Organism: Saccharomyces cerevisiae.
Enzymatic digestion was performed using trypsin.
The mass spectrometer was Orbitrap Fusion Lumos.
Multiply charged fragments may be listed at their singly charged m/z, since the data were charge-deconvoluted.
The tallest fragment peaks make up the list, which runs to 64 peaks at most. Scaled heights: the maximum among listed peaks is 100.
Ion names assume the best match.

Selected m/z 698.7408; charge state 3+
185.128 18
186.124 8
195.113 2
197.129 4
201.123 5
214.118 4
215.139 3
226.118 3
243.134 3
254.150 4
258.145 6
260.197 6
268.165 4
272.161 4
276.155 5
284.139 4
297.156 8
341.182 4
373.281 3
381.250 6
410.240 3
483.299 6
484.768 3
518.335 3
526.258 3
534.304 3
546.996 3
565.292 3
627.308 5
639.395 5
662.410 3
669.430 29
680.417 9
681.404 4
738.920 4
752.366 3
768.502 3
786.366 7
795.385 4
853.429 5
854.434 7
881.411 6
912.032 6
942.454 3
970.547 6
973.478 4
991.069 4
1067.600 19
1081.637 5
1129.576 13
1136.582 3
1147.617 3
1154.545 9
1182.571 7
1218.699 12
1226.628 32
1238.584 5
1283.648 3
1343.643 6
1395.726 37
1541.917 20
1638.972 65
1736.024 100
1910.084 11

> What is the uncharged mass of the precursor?
2093.201 Da. Working: subtract the proton mass 1.00728 from the m/z, then multiply by 3.

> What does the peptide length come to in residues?
It contains 20 residues.

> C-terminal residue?
Lysine, K.

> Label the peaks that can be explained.
260.197 (y2 +LK); 373.281 (y3 +L); 669.430 (y6 +PAQ); 768.502 (y7 +V); 1081.637 (y10 +NQA); 1218.699 (y11 +H); 1541.917 (y14 +PLI); 1638.972 (y15 +P); 1736.024 (y16 +P); 912.032 (y17^2+ +S); 1910.084 (y18 +S); 991.069 (y19^2+ +A); 185.128 (b2 +IA); 272.161 (b3 +S); 254.150 (b3-H2O); 341.182 (b4-H2O); 195.113 (int(PP)); 197.129 (int(VP)); 268.165 (int(AVP)); 297.156 (int(PAQ)); 410.240 (int(PAQL)); 518.335 (int(PPPLI))

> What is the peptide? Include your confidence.
1. IASSPPPLIHNQAVPAQLLK [high, 99%]

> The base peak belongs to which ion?
m/z 1736.024: y16, the last 16 residues (PPPLIHNQAVPAQLLK), charge 1+.